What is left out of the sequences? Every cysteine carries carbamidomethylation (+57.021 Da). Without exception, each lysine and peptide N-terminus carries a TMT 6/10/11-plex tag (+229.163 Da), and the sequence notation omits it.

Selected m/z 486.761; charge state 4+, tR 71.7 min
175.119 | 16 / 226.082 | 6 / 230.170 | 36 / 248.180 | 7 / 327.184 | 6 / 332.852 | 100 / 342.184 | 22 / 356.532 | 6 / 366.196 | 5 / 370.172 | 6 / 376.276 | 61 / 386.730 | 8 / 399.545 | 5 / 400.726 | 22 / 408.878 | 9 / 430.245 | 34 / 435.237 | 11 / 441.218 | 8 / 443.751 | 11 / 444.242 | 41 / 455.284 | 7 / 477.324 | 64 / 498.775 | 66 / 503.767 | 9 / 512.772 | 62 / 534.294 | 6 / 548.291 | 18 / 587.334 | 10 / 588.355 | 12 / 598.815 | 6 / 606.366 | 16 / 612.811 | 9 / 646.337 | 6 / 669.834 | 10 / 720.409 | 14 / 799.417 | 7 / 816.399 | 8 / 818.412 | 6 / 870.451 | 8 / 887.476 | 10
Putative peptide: VREGESHAENETK, firm
PTMs: only the fixed ones
Backbone bonds with an ion: 8 of 12
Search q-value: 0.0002
Protein match: Caveolae-associated protein 2 (CAVIN2, O95810)
Location: 302-314
Species: Homo sapiens
Measured neutral mass: 1943.015 Da
Fragment assignments: y1 376.276 | y2 477.324 | y3 606.366 | y4 720.409 | b5(2+) 400.726 | b6 887.476 | b6(2+) 444.242 | b7(2+) 512.772 | b7(3+) 342.184 | b8(2+) 548.291 | b9(2+) 612.811 | b9(3+) 408.878 | b10(2+) 669.834 | y3-H2O 588.355 | b6-NH3 870.451 | b6-H2O(2+) 435.237 | b7-H2O(2+) 503.767 | whole tag 230.170

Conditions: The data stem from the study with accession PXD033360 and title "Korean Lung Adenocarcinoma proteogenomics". The material is from Homo sapiens. Sample details: material: lung tissue; clinical group: never-smoker lung adenocarcinoma without EGFR or ALK alteration; extract: tryptic peptides, high-pH reversed-phase fraction, global proteome; fraction: 13. Protein digestion was performed with trypsin. Fragmentation by HCD; spectra measured on Q Exactive.